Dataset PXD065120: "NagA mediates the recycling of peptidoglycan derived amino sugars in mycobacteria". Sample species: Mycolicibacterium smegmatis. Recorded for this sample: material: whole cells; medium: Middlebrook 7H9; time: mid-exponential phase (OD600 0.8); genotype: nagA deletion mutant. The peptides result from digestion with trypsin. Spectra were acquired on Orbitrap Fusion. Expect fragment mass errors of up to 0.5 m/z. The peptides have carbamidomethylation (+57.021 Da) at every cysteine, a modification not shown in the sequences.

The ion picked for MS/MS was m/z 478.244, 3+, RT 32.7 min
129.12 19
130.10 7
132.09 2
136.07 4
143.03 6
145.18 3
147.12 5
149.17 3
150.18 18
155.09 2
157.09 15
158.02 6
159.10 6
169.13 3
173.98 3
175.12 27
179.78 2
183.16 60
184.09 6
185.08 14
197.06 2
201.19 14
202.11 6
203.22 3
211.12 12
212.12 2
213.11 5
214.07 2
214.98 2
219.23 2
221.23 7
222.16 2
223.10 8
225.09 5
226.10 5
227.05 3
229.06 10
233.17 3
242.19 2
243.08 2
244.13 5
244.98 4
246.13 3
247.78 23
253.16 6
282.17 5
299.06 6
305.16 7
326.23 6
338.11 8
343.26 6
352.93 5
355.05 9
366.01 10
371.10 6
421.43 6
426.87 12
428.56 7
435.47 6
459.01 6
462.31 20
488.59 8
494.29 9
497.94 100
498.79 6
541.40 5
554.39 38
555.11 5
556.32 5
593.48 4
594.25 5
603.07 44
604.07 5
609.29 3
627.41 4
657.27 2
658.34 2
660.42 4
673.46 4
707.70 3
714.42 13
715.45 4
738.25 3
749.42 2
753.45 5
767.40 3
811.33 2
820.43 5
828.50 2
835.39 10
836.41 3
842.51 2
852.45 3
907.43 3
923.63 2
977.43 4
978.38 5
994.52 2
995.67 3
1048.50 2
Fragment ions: 136.07 immonium Y, 157.09 y_1-H2O, 175.12 y_1, 201.19 a_2, 211.12 b_2-H2O, 229.06 b_2, 247.78 y_3++, 326.23 b_3, 426.87 y_7++, 462.31 y_8++, 494.29 y_3, 497.94 y_9++, 554.39 y_10++, 603.07 y_11++, 609.29 y_4, 835.39 y_7-NH3, 836.41 y_7-NH3 isotope, 852.45 y_7, 994.52 y_9
Putative IDs:
* IDPIAAGGEDYRR: near certain, 99%
Modified residues: none | Elemental formula: C61H97N19O21 | Calculated mass: 1431.7106 Da | Protein match: Pyridine nucleotide-disulfide oxidoreductase dimerization region (gorA, I7G0D4) | Position in protein: 88-100 | Taxon: Mycolicibacterium smegmatis | Neutral mass: 1431.710 Da